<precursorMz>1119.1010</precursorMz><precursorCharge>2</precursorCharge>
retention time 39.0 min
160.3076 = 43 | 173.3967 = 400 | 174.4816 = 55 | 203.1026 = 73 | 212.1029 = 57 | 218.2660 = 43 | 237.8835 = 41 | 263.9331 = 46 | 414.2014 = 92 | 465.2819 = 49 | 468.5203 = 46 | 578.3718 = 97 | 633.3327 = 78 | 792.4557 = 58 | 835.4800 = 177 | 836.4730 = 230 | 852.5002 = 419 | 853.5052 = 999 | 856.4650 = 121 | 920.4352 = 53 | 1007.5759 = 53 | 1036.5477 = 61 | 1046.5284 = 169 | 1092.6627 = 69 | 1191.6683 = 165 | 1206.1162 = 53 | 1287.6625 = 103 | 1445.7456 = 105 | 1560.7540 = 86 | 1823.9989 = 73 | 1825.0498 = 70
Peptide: LLTHLVDSAGLAPGVEHLPNPS
Certainty: very likely
Monoisotopic mass: 2236.1852 Da
Precursor mass error: +1.0 ppm
Explained intensity: 27%
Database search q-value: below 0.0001
Source protein: NAD-specific glutamate dehydrogenase (gdhB, A0A0D8FYP6)
Residues: 1212-1233
Organism: Ferrimicrobium acidiphilum
Peptide ends: one end was not made by the enzyme
Matched peaks: y2 203.1026; y4 414.2014; b4 465.2819; b5 578.3718; internal-PGVEHL 633.3327; b7 792.4557; y10 1046.5284; b12 1191.6683; y13 1287.6625; y15 1445.7456; y16 1560.7540; b18 1823.9989

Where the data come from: The biological material was derived from Ferrimicrobium acidiphilum DSM 19497. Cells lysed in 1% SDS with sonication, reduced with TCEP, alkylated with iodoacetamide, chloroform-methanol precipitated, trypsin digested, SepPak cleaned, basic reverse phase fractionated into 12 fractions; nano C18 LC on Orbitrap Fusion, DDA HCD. Sample details: run type: fraction series; strain: DSM 19497; material: cells; fraction: basic reverse phase fraction 02. Cleaved with trypsin. Spectra were recorded on Orbitrap Fusion using HCD fragmentation.